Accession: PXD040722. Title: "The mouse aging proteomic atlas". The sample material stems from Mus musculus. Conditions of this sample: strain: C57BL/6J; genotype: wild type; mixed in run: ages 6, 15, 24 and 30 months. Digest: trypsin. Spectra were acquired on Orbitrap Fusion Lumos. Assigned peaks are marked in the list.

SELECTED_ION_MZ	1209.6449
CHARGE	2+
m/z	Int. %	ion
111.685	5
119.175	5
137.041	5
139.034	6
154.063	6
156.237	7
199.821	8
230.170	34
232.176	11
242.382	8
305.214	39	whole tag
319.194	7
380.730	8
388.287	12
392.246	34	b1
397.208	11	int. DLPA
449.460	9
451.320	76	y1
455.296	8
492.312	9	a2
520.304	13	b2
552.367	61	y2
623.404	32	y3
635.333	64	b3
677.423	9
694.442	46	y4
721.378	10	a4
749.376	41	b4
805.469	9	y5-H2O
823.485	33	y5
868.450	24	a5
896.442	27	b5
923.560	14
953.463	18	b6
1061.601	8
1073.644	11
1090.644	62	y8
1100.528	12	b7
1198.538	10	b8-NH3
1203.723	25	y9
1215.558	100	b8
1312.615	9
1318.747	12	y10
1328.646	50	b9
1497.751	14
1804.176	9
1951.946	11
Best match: [+304.2071]-SQDNFGFDLPAVEAATK[+304.2071]
Probability correct: 0.99
Other candidates: none
Chemical formula: C96[13C]14H170N22[15N]4O34 | Error: +1.2 ppm | Intensity explained: 78% | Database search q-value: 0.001 | Source protein: Spectrin beta chain, non-erythrocytic 1 (Sptbn1, Q62261) | Protein's organism: Mus musculus | Observed mass: 2417.275 Da | Termini: one end was not made by the enzyme | Stretches of unproven order: P10-V12